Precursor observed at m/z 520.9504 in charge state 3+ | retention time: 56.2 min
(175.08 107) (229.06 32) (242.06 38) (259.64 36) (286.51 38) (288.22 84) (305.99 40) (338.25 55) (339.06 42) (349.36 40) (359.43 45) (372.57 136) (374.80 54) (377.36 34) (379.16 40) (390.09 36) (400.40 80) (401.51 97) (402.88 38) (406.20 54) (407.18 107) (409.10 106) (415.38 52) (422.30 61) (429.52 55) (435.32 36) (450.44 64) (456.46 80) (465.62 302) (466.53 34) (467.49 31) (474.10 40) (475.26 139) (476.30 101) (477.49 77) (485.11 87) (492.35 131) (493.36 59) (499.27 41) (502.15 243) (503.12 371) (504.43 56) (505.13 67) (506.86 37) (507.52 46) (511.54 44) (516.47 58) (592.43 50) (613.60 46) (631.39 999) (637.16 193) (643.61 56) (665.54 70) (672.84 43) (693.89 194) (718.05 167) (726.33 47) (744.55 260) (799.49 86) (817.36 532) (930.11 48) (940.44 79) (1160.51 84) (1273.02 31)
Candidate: QFVVDEVLDDLIR, probability 99%
Elemental formula: C70H113N17O23
Calculated mass: 1559.8195 Da
Mass error: +6.3 ppm
Neutral mass: 1559.829 Da
Peaks accounted for:
  175.08 y1+
  288.22 y2+
  372.57 y6++
  400.40 b7-H2O++
  401.51 y3+
  409.10 b7++
  422.30 y7++
  465.62 b8++
  474.10 b4+
  499.27 y4-NH3+
  516.47 y4+
  631.39 y5+
  637.16 b11++
  643.61 y11++
  693.89 b12++
  744.55 y6+
  799.49 b7-H2O+
  817.36 b7+
  1160.51 b10+

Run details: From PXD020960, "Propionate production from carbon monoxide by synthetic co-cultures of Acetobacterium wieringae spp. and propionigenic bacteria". Species in the dataset: Acetobacterium wieringae and Anaerotignum neopropionicum DSM 3847. Conditions of this sample: strain: Acetobacterium wieringae strain JM + Anaerotignum neopropionicum DSM 3847; material: cell pellet; treatment: carbon monoxide with 20 mM acetate; medium: basal medium with 1 mM formate, 0.1 g/L yeast extract, 20 mM acetate, CO/N2/CO2 (50:30:20) headspace; time: day 4; extract: SDS lysate, in-gel trypsin digest; fraction: gel slice 2. Protein digestion was performed with trypsin. These are CID spectra acquired on LTQ Orbitrap. Expect fragment mass errors of up to 0.5 m/z.